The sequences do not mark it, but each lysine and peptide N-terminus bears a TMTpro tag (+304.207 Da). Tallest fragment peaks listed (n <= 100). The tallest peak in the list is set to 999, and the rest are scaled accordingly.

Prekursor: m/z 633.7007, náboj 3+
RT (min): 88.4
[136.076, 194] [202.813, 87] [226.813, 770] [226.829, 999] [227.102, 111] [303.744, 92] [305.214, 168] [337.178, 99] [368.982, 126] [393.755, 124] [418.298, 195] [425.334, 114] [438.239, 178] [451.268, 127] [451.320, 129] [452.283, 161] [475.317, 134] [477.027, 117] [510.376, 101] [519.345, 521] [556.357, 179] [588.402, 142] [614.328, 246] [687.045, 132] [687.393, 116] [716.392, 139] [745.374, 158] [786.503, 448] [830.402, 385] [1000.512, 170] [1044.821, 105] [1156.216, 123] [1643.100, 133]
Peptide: LTPLGIGITDYYIR
Confidence: very high
Mods: only the fixed ones
Matched intensity: 37%
Bonds covered: 7 of 13
Precursor neutral mass: 1898.080 Da
Fragment assignments:
136.076 immonium Y
305.214 cleaved tag
418.298 b1
451.268 y3
519.345 b2
588.402 a3
614.328 y4
786.503 b5
830.402 y6
1000.512 y8

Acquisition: Digestion of the proteins employed trypsin. The instrument in this experiment was Orbitrap Fusion Lumos.